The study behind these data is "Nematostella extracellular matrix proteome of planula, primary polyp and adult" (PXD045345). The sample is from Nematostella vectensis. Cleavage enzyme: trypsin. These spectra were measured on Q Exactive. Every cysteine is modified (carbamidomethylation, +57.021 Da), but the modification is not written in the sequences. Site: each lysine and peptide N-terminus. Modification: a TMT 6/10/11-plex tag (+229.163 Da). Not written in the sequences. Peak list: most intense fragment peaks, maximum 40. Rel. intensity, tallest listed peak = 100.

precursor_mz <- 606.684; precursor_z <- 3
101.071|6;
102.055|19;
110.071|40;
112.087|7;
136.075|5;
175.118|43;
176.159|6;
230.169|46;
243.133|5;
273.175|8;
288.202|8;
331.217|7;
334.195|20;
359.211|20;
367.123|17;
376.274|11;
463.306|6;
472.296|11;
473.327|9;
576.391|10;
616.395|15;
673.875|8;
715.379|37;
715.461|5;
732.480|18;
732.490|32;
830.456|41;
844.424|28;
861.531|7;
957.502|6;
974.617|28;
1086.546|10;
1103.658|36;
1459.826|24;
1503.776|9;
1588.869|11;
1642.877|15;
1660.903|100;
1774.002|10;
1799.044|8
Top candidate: EIQDELEVTKR
How sure: 99%
Mods: only the fixed ones
Molecular formula: C73[13C]8H138N18[15N]2O26
Calculated mass: 1817.0300 Da
Intensity explained: 53%
Bond coverage: 7 of 10
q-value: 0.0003
Measured neutral mass: 1817.030 Da
Stretches of unproven order: Q3-D4, V8-K10
Assigned peaks:
| m/z | ion |
|---|---|
| 101.071 | imm Q |
| 102.055 | imm E |
| 112.087 | imm R-NH3 |
| 175.118 | y1 |
| 230.169 | tag ion |
| 243.133 | int EL |
| 331.217 | a1 |
| 359.211 | b1 |
| 472.296 | b2 |
| 616.395 | y3-NH3 |
| 673.875 | y9²⁺ |
| 715.379 | b4 |
| 715.461 | y4-NH3 |
| 732.490 | y4 |
| 844.424 | b5 |
| 861.531 | y5 |
| 957.502 | b6 |
| 974.617 | y6 |
| 1086.546 | b7 |
| 1103.658 | y7 |
| 1459.826 | y10 |